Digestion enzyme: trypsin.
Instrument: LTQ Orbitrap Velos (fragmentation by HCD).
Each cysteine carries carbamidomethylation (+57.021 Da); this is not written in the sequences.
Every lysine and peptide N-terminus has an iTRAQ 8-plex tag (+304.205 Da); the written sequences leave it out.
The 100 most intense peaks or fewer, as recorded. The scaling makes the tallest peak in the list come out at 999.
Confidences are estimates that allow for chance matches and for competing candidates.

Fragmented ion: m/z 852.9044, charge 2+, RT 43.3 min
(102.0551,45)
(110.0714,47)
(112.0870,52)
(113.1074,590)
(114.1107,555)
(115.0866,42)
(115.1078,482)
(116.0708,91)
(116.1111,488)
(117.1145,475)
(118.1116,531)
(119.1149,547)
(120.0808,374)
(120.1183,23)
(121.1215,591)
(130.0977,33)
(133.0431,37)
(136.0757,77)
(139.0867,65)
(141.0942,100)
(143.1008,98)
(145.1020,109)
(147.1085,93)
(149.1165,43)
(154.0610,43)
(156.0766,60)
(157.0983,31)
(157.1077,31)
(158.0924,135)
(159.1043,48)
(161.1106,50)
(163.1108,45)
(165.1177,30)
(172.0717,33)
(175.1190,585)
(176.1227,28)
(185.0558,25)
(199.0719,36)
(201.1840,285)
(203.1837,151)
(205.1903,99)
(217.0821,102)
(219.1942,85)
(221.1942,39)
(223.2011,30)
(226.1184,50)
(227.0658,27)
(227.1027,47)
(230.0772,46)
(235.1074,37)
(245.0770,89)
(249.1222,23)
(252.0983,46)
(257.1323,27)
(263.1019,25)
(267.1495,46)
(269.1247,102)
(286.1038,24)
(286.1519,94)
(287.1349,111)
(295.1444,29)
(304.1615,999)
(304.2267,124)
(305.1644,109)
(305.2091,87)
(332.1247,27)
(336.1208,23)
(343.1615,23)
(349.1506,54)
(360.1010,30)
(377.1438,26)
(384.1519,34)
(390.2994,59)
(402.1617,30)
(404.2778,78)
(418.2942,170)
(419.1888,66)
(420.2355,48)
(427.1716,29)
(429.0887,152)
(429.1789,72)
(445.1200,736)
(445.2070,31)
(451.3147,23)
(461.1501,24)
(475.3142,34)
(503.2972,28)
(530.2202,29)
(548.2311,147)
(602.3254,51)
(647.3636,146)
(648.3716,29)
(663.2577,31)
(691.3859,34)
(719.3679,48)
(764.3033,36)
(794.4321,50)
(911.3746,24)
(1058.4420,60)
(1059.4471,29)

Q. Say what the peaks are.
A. 175.1190 y1, 304.1615 y2, 419.1888 y3, 548.2311 y4, 663.2577 y5, 764.3033 y6, 911.3746 y7, 1058.4420 y8, 418.2942 b1, 475.3142 b2, 647.3636 b4, 794.4321 b5, 157.1077 y1-18, 158.0924 y1-17, 286.1519 y2-18, 287.1349 y2-17, 402.1617 y3-17, 530.2202 y4-18, 390.2994 a1, 230.0772 internal GGD, 360.1010 internal DED, 377.1438 internal GGDF, 461.1501 internal TDED, 102.0551 immonium E, 112.0870 immonium R-17, 305.2091 whole tag, 113.1074 tag reporter, 114.1107 tag reporter, 115.1078 tag reporter, 116.1111 tag reporter, 117.1145 tag reporter, 118.1116 tag reporter, 119.1149 tag reporter, 120.1183 tag reporter, 121.1215 tag reporter, 176.1227 y1 iso1, 305.1644 y2 iso1, 648.3716 b4 iso1, 1059.4471 y8 iso1

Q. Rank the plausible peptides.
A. LGGDFFTDEDER [high, 99%]

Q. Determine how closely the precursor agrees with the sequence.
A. From the calculated m/z, 852.9046, an error of -0.2 ppm follows.

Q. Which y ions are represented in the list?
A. y1, y2, y3, y4, y5, y6, y7 and y8.

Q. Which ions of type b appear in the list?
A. b1, b2, b4 and b5.

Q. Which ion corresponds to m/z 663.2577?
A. Assignment for m/z 663.2577: y5, i.e. the last 5 residues (DEDER), charge 1+.